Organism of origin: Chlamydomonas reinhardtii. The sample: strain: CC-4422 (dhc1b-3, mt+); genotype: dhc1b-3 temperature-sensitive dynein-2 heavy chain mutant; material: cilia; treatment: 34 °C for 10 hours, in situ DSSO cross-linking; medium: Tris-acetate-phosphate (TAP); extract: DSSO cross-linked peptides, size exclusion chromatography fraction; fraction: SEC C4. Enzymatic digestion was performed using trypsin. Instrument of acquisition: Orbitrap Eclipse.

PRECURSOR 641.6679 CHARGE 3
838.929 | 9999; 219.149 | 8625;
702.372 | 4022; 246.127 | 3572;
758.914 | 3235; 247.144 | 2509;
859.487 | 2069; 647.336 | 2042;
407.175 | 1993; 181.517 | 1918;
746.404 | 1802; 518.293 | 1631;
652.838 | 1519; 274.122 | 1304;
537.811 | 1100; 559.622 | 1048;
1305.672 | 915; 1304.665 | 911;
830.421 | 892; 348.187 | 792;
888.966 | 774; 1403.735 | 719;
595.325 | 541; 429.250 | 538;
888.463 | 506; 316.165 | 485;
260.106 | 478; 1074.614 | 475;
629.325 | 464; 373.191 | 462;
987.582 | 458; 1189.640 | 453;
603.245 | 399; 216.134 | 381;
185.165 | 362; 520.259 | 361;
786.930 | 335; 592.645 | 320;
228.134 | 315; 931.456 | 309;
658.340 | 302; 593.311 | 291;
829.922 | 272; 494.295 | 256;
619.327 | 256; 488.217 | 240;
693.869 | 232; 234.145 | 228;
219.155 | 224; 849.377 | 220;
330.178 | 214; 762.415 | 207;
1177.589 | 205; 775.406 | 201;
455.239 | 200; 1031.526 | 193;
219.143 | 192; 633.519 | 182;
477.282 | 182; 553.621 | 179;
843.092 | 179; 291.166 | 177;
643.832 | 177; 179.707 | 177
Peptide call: FVC[Carbamidomethyl]IVDDSKLVEGLGGSK [firm, 99%]
Mods: carbamidomethylation on C3; Elemental formula: C84H139N21O28S; Calculated monoisotopic mass: 1921.9819 Da; Precursor mass error: -0.0 ppm; Bond coverage: 15 of 17; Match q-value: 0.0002; Organism: Chlamydomonas reinhardtii
Fragment assignments: y(2)-H2O 216.134 | a(2) 219.149 | internal-GLG 228.134 | y(2) 234.145 | internal-C[Carbamidomethyl]I-CO 246.127 | b(2) 247.144 | internal-VC[Carbamidomethyl] 260.106 | internal-C[Carbamidomethyl]I 274.122 | y(3) 291.166 | y(4)-H2O 330.178 | y(4) 348.187 | internal-VC[Carbamidomethyl]I 373.191 | b(3) 407.175 | internal-C[Carbamidomethyl]IVD 488.217 | y(10)++ 494.295 | y(6) 518.293 | b(4) 520.259 | y(11)++ 537.811 | y(16)+++ 559.622 | y(17)+++ 592.645 | y(12)++ 595.325 | b(5) 619.327 | y(7)-H2O 629.325 | y(13)-H2O++ 643.832 | y(7) 647.336 | y(13)++ 652.838 | y(14)++ 702.372 | y(8) 746.404 | y(15)++ 758.914 | y(16)-H2O++ 829.922 | y(16)-NH3++ 830.421 | y(16)++ 838.929 | b(7) 849.377 | y(9) 859.487 | y(17)++ 888.463 | y(17)++ isotope 888.966 | y(10) 987.582 | y(11) 1074.614 | b(10) 1177.589 | y(12) 1189.640 | y(13) 1304.665 | y(13) isotope 1305.672 | y(14) 1403.735